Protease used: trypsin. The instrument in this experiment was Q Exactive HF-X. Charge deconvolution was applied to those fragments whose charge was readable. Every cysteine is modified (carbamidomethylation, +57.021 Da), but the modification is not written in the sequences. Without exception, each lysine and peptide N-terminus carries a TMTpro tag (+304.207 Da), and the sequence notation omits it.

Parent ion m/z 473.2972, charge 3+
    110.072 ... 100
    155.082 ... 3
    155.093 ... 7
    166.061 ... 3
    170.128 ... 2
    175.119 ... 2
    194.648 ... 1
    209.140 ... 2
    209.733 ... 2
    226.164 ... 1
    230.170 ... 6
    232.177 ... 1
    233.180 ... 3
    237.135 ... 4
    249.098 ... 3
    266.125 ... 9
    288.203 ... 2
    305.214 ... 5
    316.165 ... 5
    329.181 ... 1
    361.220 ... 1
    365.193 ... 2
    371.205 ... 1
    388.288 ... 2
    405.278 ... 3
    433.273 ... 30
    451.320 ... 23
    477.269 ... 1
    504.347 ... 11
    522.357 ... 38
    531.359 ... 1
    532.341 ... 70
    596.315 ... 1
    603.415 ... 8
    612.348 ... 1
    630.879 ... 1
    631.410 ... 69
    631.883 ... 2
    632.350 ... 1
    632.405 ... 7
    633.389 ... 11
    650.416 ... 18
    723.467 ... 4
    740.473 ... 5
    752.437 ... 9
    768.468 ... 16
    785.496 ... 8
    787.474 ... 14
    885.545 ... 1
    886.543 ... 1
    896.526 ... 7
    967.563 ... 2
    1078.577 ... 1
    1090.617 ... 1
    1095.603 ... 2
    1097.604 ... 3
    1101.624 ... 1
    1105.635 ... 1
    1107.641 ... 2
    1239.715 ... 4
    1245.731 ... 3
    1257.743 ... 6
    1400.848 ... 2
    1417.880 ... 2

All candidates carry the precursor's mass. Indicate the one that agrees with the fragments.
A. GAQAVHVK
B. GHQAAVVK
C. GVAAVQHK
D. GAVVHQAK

D = GAVVHQAK. Matched b and y ion counts: 5 for A, 3 for B, 5 for C and 12 for D.

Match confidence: confident
Peak identities: y1 (451.320) | y1^2 (226.164) | y2 (522.357) | y3 (650.416) | y4 (787.474) | y5 (886.543) | b2 (433.273) | b3 (532.341) | b4 (631.410) | b5 (768.468) | b6 (896.526) | b7 (967.563) | y3-18 (632.405) | y3-17 (633.389) | a2 (405.278) | a3 (504.347) | a4 (603.415) | a5 (740.473) | p (1417.880) | VH-28 internal (209.140) | VH internal (237.135) | HQ internal (266.125) | VHQ internal (365.193) | imm(H) (110.072) | intact tag (305.214)